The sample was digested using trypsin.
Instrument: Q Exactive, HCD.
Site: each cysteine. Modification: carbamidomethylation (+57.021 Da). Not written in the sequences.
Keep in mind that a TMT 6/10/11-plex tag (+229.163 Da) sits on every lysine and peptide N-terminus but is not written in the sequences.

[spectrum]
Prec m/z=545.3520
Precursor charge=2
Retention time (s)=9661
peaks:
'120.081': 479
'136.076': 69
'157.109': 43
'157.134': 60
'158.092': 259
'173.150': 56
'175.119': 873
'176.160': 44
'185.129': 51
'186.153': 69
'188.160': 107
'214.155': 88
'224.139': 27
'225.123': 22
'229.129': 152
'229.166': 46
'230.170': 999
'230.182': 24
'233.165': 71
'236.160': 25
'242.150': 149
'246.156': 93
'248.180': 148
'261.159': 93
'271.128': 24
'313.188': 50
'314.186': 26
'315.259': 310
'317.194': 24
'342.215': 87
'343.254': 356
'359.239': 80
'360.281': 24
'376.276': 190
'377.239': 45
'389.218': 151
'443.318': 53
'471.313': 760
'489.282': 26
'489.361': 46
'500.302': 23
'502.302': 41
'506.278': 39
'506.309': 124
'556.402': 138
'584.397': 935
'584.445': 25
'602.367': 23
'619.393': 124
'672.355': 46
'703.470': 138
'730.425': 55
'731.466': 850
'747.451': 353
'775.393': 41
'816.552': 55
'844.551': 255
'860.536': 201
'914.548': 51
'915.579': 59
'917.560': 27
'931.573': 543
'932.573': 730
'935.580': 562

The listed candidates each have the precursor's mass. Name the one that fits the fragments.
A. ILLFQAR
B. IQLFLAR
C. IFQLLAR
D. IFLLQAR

B, sequence IQLFLAR. Matches among the b and y ions: 6 for A, 12 for B, 8 for C and 6 for D.

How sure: firm, 99%
Assigned peaks:
  230.17 whole tag
  584.40 b3
  175.12 y1
  731.47 b4
  471.31 b2
  120.08 Imm-F
  343.25 b1
  747.45 y6
  315.26 a1
  158.09 y1-17
  844.55 b5
  229.13 y2-17
  389.22 int QLF
  242.15 int QL
  556.40 a3
  703.47 a4
  619.39 y5
  506.31 y4
  246.16 y2
  261.16 int LF
  214.16 int QL-28
  342.22 y3-17
  359.24 y3
  233.17 int LF-28
  157.13 int LA-28
  915.58 b6
  730.43 y6-17
  816.55 a5
  443.32 a2
  185.13 int LA
  157.11 y1-18
  502.30 int QLFL
  489.28 y4-17
  602.37 y5-17